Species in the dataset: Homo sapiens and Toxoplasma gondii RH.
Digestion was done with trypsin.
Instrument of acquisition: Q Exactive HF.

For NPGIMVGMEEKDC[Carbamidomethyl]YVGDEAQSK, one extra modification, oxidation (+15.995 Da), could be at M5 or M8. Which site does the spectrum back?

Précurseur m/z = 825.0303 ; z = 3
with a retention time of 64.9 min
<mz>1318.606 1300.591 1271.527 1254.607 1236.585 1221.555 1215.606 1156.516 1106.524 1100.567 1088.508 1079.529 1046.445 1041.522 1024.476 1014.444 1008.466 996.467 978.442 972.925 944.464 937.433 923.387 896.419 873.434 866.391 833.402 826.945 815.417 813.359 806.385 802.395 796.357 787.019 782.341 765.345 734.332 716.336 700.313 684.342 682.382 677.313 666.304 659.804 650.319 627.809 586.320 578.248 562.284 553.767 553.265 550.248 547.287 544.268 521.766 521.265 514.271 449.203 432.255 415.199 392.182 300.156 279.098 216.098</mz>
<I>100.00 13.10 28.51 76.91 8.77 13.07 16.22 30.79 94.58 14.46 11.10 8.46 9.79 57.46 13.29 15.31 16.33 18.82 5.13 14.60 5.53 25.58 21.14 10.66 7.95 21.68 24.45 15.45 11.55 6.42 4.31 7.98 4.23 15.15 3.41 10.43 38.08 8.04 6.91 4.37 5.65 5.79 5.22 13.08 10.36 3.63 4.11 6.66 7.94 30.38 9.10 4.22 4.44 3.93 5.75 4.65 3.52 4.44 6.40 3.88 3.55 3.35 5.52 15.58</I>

Ion evidence (y16++ at 923.387 and y17++ at 972.925) fits M5, not M8. The site of modification is M5; the peptide is NPGIM[Oxidation]VGMEEKDC[Carbamidomethyl]YVGDEAQSK.

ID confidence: almost certain, 99%
Marked peaks:
415.20 → PGIM[Oxidation] internal
514.27 → PGIM[Oxidation]V internal
544.27 → y5-H2O
562.28 → y5
677.31 → y6
700.31 → y12++
734.33 → y7
787.02 → y21+++
833.40 → y8
923.39 → y16++
972.93 → y17++
996.47 → y9
1014.44 → y18-CH4SO++
1046.45 → y18++
1271.53 → y11